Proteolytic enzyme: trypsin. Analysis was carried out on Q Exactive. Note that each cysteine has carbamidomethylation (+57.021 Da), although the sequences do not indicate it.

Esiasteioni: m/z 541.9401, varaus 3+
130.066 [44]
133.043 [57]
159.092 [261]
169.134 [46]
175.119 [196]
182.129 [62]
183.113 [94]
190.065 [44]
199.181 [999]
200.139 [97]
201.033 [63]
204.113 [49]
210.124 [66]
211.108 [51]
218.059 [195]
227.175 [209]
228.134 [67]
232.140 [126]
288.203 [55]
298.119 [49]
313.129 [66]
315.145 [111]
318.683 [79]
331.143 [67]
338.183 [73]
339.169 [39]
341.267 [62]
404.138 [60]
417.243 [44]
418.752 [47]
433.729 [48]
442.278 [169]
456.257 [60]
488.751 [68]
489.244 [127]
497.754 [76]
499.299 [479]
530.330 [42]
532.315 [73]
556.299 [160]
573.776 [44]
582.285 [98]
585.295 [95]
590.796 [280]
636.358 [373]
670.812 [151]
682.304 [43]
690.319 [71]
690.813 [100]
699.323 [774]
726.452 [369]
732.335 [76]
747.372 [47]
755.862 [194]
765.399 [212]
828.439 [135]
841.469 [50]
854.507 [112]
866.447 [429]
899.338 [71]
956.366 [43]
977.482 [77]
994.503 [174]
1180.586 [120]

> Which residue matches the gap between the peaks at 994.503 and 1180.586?
Spacing 186.083 -> tryptophan (W), residue mass 186.079.

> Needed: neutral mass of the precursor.
It comes to 1622.798 Da, via (m/z − 1.00728) × 3.

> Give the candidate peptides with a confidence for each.
LLGCWQTEHGPLGR
Reliability: 99%
Close rivals: n/a

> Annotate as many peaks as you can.
imm C(cam): 133.04
imm W: 159.09
y1: 175.12
int(GC-CO): 190.07
a2: 199.18
int(GC): 218.06
b2: 227.18
y2: 232.14
int(WQ): 315.15
y6++: 318.68
int(LGC): 331.14
int(GCW): 404.14
y8++: 433.73
y4: 442.28
y9-H2O++: 488.75
y9-NH3++: 489.24
y9++: 497.75
y5: 499.30
y10-NH3++: 582.29
y10++: 590.80
y6: 636.36
y11++: 670.81
y12-H2O++: 690.32
y12-NH3++: 690.81
y12++: 699.32
y13++: 755.86
y7: 765.40
y8: 866.45
y9-NH3: 977.48
y9: 994.50
y10: 1180.59
Likely co-fragmented peptide: QVQPVIELR, charge 2, m/z 541.32; its peaks: b2 228.13, y2 288.20, y3 417.24, y4 530.33, y6 726.45, y7 854.51